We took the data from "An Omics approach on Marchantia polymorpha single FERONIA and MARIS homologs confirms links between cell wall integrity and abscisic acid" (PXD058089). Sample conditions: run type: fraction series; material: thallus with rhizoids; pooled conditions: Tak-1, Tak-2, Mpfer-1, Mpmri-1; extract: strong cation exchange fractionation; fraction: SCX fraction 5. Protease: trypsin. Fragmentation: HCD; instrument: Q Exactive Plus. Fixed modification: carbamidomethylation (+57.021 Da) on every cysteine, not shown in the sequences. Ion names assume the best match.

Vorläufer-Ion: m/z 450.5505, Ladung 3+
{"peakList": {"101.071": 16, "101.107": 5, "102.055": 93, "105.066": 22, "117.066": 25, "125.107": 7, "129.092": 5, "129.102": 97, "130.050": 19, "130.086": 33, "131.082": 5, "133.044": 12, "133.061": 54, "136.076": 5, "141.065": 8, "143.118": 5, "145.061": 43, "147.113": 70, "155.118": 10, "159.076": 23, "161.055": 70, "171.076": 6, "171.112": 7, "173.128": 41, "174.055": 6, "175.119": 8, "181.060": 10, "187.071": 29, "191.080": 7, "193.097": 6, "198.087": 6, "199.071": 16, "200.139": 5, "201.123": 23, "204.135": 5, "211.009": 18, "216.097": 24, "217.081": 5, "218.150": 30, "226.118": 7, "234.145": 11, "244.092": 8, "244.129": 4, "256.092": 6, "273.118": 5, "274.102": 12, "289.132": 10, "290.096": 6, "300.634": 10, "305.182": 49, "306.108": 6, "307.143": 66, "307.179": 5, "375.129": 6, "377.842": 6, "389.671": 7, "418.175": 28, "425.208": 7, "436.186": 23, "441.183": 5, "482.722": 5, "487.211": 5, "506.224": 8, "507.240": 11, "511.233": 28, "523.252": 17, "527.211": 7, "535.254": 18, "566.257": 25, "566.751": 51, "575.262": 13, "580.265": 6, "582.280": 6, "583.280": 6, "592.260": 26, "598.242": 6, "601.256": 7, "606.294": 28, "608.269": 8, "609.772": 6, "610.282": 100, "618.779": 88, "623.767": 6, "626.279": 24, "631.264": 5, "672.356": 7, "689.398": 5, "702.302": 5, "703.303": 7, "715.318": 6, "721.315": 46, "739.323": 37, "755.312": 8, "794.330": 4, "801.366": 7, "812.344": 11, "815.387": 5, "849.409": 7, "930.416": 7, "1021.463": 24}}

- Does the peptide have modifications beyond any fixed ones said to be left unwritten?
  No.

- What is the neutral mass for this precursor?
  1348.630 Da, obtained as 3 × (m/z − 1.00728).

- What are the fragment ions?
  m/z 101.071: immonium Q
m/z 101.107: immonium K
m/z 102.055: immonium E
m/z 129.102: y1-H2O+
m/z 130.086: y1-NH3+
m/z 133.044: immonium C(cam)
m/z 147.113: y1+
m/z 173.128: a2+
m/z 201.123: b2+
m/z 273.118: SQG internal
m/z 289.132: y2-H2O+
m/z 307.143: y2+
m/z 418.175: y3-H2O+
m/z 425.208: y7++
m/z 436.186: y3+
m/z 482.722: y8++
m/z 511.233: y9++
m/z 535.254: y4+
m/z 566.257: y10-H2O++
m/z 566.751: y10-NH3++
m/z 575.262: y10++
m/z 606.294: y5+
m/z 609.772: y11-H2O++
m/z 618.779: y11++
m/z 703.303: y6-H2O+
m/z 721.315: y6+
m/z 815.387: b8+
m/z 849.409: y7+
m/z 1021.463: y9+

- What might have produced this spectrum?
  1) LSQGDKDAVECK | 99%

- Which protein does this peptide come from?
  Signal recognition particle subunit SRP72 (Mp_3g01460, A0AAF6AWB6), residues 82 to 93; the same sequence is also encoded elsewhere (other genes: 1).